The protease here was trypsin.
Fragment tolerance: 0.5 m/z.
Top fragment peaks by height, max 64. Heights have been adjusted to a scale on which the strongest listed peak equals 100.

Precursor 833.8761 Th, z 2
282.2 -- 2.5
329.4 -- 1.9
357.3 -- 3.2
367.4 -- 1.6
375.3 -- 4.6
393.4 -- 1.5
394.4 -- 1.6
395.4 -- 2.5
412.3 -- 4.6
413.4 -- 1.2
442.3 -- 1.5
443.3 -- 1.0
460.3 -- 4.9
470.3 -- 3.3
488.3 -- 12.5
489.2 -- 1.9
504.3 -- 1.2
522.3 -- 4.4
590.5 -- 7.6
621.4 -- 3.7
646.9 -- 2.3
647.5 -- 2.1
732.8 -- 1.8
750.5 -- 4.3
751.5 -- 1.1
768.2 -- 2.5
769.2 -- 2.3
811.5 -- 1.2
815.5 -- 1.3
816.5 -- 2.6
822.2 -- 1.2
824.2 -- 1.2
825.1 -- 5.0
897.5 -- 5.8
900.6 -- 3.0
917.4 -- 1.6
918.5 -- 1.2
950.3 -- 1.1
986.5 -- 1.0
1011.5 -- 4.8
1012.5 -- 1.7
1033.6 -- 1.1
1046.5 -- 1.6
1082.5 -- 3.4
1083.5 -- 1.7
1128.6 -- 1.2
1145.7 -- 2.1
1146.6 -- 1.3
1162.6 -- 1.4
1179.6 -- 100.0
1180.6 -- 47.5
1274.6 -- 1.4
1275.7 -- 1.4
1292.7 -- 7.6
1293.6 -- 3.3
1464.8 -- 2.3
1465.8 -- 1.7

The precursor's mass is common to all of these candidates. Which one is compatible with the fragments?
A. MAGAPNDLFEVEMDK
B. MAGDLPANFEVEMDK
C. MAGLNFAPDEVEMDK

B
How many b and y ions match? 12 for A, 20 for B and 15 for C.

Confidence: 99%
Peak assignments: [(357.3, "b4-H2O+"), (460.3, "a5+"), (470.3, "b5-H2O+"), (488.3, "b5+"), (489.2, "b5+ isotope"), (522.3, "y4+"), (590.5, "y10++"), (621.4, "y5+"), (646.9, "y11++"), (750.5, "y6+"), (751.5, "y6+ isotope"), (825.1, "p-H2O++"), (897.5, "y7+"), (900.6, "b9-NH3+"), (1011.5, "y8+"), (1012.5, "y8+ isotope"), (1046.5, "b10+"), (1082.5, "y9+"), (1083.5, "y9+ isotope"), (1145.7, "b11+"), (1146.6, "b11+ isotope"), (1179.6, "y10+"), (1180.6, "y10+ isotope"), (1292.7, "y11+"), (1293.6, "y11+ isotope"), (1464.8, "y13+"), (1465.8, "y13+ isotope")]